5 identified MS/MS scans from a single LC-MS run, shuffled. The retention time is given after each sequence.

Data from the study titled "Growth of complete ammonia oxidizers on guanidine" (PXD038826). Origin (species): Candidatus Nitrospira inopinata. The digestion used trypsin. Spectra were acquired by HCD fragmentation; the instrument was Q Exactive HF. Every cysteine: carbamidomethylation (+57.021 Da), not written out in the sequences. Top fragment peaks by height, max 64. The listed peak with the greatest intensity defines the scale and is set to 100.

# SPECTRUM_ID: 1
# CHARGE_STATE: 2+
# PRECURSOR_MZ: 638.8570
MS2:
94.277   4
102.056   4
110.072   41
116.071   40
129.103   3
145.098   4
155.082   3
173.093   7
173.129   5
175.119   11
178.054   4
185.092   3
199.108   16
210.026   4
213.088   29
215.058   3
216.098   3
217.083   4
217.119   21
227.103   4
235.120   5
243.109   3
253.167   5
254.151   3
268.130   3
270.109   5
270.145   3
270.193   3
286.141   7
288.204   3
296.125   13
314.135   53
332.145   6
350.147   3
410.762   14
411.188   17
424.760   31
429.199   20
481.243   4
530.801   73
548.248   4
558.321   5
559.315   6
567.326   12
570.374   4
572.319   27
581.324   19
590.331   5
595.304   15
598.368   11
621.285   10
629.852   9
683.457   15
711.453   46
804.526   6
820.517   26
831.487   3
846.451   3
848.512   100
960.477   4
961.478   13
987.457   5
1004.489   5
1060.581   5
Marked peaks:
* 116.071 = y1
* 217.119 = y2
* 332.145 = y3
* 429.199 = y4
* 270.193 = b2
* 598.368 = b5
* 711.453 = b6
* 848.512 = b7
* 424.760 = b7^2+
* 530.801 = b9^2+
* 581.324 = b10^2+
* 199.108 = y2-H2O
* 314.135 = y3-H2O
* 411.188 = y4-H2O
* 548.248 = y5-H2O
* 253.167 = b2-NH3
* 831.487 = b7-NH3
* 572.319 = b10-H2O^2+
* 570.374 = a5
* 683.457 = a6
* 820.517 = a7
* 629.852 = precursor-H2O^2+
* 185.092 = int. PD-CO
* 213.088 = int. PD
* 217.083 = int. DT
* 235.120 = int. HP
* 350.147 = int. HPD
* 110.072 = imm(H)
Proposed peptide: IRQTVIHPDTP
Reliability: 0.99
Retention time: 16.2 min

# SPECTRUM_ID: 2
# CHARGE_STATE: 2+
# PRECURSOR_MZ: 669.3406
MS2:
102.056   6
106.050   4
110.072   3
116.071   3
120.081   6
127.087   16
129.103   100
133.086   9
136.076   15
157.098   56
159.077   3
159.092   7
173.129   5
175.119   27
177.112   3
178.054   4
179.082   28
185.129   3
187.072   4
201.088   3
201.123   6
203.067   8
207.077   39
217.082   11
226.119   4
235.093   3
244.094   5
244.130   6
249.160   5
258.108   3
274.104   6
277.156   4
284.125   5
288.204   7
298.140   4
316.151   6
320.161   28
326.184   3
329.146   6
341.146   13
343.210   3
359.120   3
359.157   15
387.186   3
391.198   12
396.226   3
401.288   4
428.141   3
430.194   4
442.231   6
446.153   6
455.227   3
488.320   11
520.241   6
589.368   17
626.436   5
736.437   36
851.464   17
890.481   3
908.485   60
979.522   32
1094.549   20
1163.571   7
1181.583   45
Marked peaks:
* 175.119 = y1
* 288.204 = y2
* 401.288 = y3
* 488.320 = y4
* 589.368 = y5
* 736.437 = y6
* 851.464 = y7
* 908.485 = y8
* 979.522 = y9
* 1094.549 = y10
* 1181.583 = y11
* 157.098 = b1
* 244.130 = b2
* 359.157 = b3
* 430.194 = b4
* 890.481 = y8-H2O
* 226.119 = b2-H2O
* 341.146 = b3-H2O
* 129.103 = a1
* 159.077 = int. DA-CO
* 173.129 = int. SL-CO
* 187.072 = int. DA
* 201.123 = int. SL
* 203.067 = int. SD
* 244.094 = int. DAG
* 274.104 = int. SDA
* 359.120 = int. DAGD
* 120.081 = imm(F)
Proposed peptide: (+43.01)-ISDAGDFTSLIR
Reliability: 0.85
Retention time: 65.0 min

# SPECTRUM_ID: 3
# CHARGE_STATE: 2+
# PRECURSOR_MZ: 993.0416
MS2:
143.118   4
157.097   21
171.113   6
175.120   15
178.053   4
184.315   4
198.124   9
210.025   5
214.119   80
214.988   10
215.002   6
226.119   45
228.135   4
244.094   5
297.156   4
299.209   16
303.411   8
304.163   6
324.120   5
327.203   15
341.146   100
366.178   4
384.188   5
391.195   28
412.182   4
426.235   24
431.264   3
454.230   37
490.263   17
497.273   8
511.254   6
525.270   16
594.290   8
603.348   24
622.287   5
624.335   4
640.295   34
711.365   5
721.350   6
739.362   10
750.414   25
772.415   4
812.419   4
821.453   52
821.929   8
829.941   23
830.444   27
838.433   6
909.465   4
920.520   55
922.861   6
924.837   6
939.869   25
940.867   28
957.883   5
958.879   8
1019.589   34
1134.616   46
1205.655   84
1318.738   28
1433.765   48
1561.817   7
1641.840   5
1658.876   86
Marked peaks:
* 175.120 = y1
* 304.163 = y2
* 391.195 = y3
* 490.263 = y4
* 603.348 = y5
* 750.414 = y6
* 821.453 = y7
* 920.520 = y8
* 1019.589 = y9
* 1134.616 = y10
* 1205.655 = y11
* 1318.738 = y12
* 1433.765 = y13
* 1561.817 = y14
* 1658.876 = y15
* 829.941 = y15^2+
* 157.097 = b1
* 214.119 = b2
* 327.203 = b3
* 772.415 = y14-H2O^2+
* 1641.840 = y15-NH3
* 299.209 = a3
* 143.118 = int. GL-CO
* 171.113 = int. GL
* 198.124 = int. PQ-CO
* 226.119 = int. PQ
* 244.094 = int. QD
* 341.146 = int. PQD
* 431.264 = int. VAFL
* 454.230 = int. LPQD
* 525.270 = int. PQDIA
* 640.295 = int. PQDIAD
* 830.444 = y15^2+ 13C
Proposed peptide: (+43.01)-LGLPQDIADVVAFLVSER
Reliability: 0.90
Retention time: 114.7 min

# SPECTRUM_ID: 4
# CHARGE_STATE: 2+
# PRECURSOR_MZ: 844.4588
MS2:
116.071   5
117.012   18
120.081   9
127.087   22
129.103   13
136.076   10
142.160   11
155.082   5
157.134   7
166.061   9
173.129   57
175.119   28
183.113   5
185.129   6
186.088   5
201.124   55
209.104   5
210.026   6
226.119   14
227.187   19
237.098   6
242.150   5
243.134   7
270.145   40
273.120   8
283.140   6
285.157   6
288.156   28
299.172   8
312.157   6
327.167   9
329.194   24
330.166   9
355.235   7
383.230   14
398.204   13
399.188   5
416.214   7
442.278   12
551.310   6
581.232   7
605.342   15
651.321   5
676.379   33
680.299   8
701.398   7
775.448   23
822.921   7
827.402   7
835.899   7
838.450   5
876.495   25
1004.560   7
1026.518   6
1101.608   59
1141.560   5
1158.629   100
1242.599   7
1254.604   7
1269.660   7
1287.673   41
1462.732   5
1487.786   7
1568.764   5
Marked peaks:
* 175.119 = y1
* 329.194 = y3
* 442.278 = y4
* 605.342 = y5
* 676.379 = y6
* 775.448 = y7
* 876.495 = y8
* 1004.560 = y9
* 1101.608 = y10
* 551.310 = y10^2+
* 1158.629 = y11
* 1287.673 = y12
* 1487.786 = y14
* 201.124 = b2
* 288.156 = b3
* 1269.660 = y12-H2O
* 183.113 = b2-H2O
* 270.145 = b3-H2O
* 383.230 = b4-H2O
* 173.129 = a2
* 127.087 = int. GP-CO
* 155.082 = int. GP
* 226.119 = int. PQ
* 243.134 = int. LE
* 283.140 = int. GPQ
* 312.157 = int. SLE-H2O
* 327.167 = int. PQT
* 330.166 = int. SLE
* 136.076 = imm(Y)
Proposed peptide: SLSLEGPQTVAYLGPR
Reliability: 0.99
Retention time: 45.2 min

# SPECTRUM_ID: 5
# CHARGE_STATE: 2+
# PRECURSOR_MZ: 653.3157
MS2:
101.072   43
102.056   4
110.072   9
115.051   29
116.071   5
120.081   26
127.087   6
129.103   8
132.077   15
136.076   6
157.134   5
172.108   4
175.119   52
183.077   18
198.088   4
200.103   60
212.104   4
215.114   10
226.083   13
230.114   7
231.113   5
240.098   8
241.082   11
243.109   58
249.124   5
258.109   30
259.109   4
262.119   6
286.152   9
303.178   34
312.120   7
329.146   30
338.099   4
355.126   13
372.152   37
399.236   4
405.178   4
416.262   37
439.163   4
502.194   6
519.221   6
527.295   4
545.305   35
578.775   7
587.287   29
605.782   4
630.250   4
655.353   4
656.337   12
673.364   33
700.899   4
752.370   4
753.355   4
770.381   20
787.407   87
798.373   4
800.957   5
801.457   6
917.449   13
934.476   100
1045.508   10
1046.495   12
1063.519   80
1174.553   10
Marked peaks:
* 175.119 = y1
* 303.178 = y2
* 416.262 = y3
* 545.305 = y4
* 673.364 = y5
* 787.407 = y6
* 934.476 = y7
* 1063.519 = y8
* 115.051 = b1
* 243.109 = b2
* 372.152 = b3
* 519.221 = b4
* 286.152 = y2-NH3
* 399.236 = y3-NH3
* 527.295 = y4-H2O
* 655.353 = y5-H2O
* 656.337 = y5-NH3
* 770.381 = y6-NH3
* 917.449 = y7-NH3
* 1045.508 = y8-H2O
* 1046.495 = y8-NH3
* 1174.553 = y9-NH3
* 587.287 = y9-H2O^2+
* 226.083 = b2-NH3
* 355.126 = b3-NH3
* 502.194 = b4-NH3
* 215.114 = a2
* 230.114 = int. QE-CO
* 240.098 = int. QE-H2O
* 258.109 = int. QE
* 262.119 = int. FN
* 405.178 = int. QEF
* 101.072 = imm(Q)
* 102.056 = imm(E)
* 120.081 = imm(F)
Proposed peptide: (+43.01)-AQEFNQELQR
Reliability: 0.85
Retention time: 35.7 min